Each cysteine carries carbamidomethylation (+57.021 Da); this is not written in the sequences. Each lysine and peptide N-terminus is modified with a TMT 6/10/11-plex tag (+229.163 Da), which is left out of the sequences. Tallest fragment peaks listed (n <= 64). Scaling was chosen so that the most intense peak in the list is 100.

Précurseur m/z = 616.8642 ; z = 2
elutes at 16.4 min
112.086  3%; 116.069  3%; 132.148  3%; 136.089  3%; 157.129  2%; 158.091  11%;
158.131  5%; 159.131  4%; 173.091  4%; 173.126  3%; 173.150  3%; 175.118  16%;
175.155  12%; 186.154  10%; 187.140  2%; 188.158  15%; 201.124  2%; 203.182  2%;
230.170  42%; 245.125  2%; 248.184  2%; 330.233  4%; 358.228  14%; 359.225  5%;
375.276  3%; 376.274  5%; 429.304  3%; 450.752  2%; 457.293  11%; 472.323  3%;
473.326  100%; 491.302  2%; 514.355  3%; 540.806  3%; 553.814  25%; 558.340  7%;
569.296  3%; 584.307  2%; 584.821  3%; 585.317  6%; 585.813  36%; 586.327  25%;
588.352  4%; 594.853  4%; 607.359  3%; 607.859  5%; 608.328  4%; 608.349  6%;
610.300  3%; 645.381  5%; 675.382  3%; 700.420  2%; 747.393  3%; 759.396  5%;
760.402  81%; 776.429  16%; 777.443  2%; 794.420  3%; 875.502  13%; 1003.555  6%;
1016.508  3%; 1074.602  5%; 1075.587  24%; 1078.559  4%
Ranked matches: {"QVTSDPK": "99%"}
PTMs: only the fixed ones; Molecular formula: C48[13C]8H95N11[15N]2O17; Theoretical neutral mass: 1231.7178 Da; Protein match: Phospholipid-transporting ATPase (HaLaN_10252, A0A699YYC8); Position in protein: 92-98; Order taken from the database: none
Labelled peaks: {"int. VT-CO": 173.126, "int. VT": 201.124, "cleaved tag": 230.170, "a1": 330.233, "b1": 358.228, "y1": 376.274, "a2": 429.304, "b2": 457.293, "y2": 473.326, "b3": 558.340, "y3": 588.352, "p-H2O^2": 607.859, "p-NH3^2": 608.349, "b4": 645.381, "y4": 675.382, "y5-NH3": 759.396, "b5": 760.402, "y5": 776.429, "y6": 875.502}

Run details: The study profiles the proteins of extracellular vesicles isolated from the culture medium of the microalga Haematococcus pluvialis at three growth stages (green vegetative motile, green nonmotile, red nonmotile cyst), grown under high light and sodium acetate stress. Two biological replicates per stage were TMT-labelled, pooled, and fractionated by HPLC before LC-MS/MS. Sample conditions: organism: Haematococcus pluvialis; material: extracellular vesicles from culture medium; treatment: high light (350 µmol/m2/s) and sodium acetate (45 mM) stress; extract: exosome protein extraction kit, tryptic peptides; method: TMT labelling, HPLC fractionation, LC-MS/MS. The digesting enzyme was trypsin.